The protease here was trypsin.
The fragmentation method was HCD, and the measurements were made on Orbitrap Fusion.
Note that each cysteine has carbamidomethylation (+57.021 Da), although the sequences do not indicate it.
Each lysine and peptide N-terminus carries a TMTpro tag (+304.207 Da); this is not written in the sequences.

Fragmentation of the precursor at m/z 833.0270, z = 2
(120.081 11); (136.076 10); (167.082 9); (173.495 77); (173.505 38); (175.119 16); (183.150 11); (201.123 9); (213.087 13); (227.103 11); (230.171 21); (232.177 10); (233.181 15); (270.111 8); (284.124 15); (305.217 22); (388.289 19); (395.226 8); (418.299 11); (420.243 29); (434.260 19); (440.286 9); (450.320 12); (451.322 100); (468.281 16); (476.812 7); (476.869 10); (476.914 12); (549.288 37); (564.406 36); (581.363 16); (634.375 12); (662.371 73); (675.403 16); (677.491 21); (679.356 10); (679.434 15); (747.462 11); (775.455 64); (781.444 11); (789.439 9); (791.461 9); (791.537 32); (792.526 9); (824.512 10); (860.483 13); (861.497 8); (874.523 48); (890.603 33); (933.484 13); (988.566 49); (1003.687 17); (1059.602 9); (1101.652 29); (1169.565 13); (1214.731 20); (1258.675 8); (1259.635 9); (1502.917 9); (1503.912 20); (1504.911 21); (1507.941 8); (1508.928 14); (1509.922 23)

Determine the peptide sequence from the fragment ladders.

Precursor neutral mass is 1664.039 Da (m/z 833.0270, charge state 2+).

In the y series, reading runs from the C-terminus and begins at water plus a proton (19.018):
y1 451.322: +432.304 = K(+304.21)
y2 564.406: +113.084 = L/I
y3 677.491: +113.085 = L/I
y4 791.537: +114.046 = N
y5 890.603: +99.066 = V
y6 1003.687: +113.084 = L/I
What remains between the final y ion and the whole peptide (MH+)? 661.36 = residues not identified by this step

b ions in order from the N-terminus, measured from a proton (1.007):
b1 420.243: +419.236 = D with the terminal +304.21
b2 549.288: +129.045 = tentatively E
b3 662.371: +113.083 = L/I
b4 775.455: +113.084 = L/I
b5 874.523: +99.068 = V
b6 988.566: +114.043 = N
b7 1101.652: +113.086 = L/I
b8 1214.731: +113.079 = L/I
The gap from the last b ion to the whole peptide (MH+, less water) is 432.31, which corresponds to K(+304.21)

From these steps alone: D{129.045}LLVNLLK. L is written for L/I.

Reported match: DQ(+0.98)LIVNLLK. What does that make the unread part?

The gap of 129.045 is Q(+0.98), calculated 129.043.
Its calculated mass is 1664.037 Da, and the precursor gives 1664.039.

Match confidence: almost certain
Assignments:
451.322,y1
564.406,y2
677.491,y3
791.537,y4
890.603,y5
1003.687,y6
420.243,b1
549.288,b2
662.371,b3
775.455,b4
874.523,b5
988.566,b6
1101.652,b7
1214.731,b8
634.375,a3
747.462,a4
824.512,p-NH3(2+)
440.286,LIVN internal
305.217,cleaved tag